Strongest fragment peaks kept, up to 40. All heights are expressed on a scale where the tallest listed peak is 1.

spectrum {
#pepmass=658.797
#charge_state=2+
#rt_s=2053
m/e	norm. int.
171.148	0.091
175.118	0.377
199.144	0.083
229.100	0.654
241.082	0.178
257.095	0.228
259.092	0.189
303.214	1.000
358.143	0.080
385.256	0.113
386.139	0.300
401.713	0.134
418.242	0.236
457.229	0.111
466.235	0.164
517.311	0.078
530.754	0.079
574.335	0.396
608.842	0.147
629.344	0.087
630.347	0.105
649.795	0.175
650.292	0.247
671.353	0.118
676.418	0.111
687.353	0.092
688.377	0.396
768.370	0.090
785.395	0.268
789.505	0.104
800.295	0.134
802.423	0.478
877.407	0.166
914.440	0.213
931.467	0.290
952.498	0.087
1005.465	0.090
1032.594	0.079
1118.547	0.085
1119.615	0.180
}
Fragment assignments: y2+ at 303.214; a2+ at 229.100; y7+ at 802.423; y5+ at 574.335; y6+ at 688.377; y1+ at 175.118; b3+ at 386.139; y8+ at 931.467; y7-NH3+ at 785.395; precursor-NH3++ at 650.292; y3+ at 418.242; b2+ at 257.095; y8-NH3+ at 914.440; internal EE at 259.092; internal EE-H2O at 241.082; precursor-H2O++ at 649.795; y8++ at 466.235; b7+ at 800.295; y7++ at 401.713; y6-NH3+ at 671.353; y8-H2O++ at 457.229; a3+ at 358.143; y9++ at 530.754; y4+ at 517.311
Possible sequences:
1. C[Pyro-carbamidomethyl]LEENNGVDKR (35%)
2. C[Pyro-carbamidomethyl]IEENNGVDKR (35%)
Mass alone cannot separate the I and L versions.
Measured neutral mass: 1315.579 Da

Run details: The sample was sourced from Homo sapiens. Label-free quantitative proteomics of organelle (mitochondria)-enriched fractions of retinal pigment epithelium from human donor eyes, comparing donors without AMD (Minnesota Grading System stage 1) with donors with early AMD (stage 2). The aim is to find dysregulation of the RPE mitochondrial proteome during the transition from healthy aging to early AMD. Protease for the digest: trypsin. Note that the instrument was Orbitrap Fusion Lumos.